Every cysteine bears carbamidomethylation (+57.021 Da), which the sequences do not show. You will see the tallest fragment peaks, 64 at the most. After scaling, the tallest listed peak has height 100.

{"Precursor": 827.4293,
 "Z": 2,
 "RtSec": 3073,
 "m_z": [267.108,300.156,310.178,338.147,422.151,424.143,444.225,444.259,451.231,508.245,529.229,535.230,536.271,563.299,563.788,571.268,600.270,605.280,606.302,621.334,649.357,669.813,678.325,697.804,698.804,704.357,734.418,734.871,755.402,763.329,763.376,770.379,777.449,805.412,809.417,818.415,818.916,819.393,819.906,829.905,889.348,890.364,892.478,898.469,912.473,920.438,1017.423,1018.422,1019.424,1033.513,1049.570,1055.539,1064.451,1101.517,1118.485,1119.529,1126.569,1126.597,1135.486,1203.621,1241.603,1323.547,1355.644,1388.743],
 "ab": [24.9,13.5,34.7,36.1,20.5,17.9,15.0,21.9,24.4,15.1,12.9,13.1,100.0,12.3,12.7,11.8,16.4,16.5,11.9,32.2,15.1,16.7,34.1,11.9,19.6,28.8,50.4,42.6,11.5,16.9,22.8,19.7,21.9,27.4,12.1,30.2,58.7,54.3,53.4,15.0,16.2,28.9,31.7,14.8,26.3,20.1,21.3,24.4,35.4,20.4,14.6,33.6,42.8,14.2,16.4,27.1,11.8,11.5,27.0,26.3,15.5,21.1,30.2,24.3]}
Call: HEALGLLDTVENNTK
Confidence: 0.99
Lower-ranked matches: none found
PTMs: none; Molecular formula: C70H116N20O26; Theoretical neutral mass: 1652.8370 Da; Mass error: +4.3 ppm
What each peak is:
mz,ion
267.108,b2
338.147,b3
451.231,b4
508.245,b5
605.280,y5
621.334,b6
704.357,y6
734.418,b7
805.412,y7
818.415,precursor-H2O++
818.916,precursor-NH3++
920.438,y8
1033.513,y9
1049.570,b10
1203.621,y11
Looks chimeric with: DAINDAYDKLPEYK [z=2] - b3 300.156, y2 310.178, y4 536.271, y5 649.357, b7 763.329, y6 777.449, y7 892.478, y8 1055.539, b10 1119.529, y10 1241.603, y11 1355.644

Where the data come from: Taxonomy: Adineta vaga. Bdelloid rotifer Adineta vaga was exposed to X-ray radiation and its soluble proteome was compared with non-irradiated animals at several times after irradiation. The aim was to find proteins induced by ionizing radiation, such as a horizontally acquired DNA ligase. Protease used: trypsin. Instrument of acquisition: timsTOF Pro.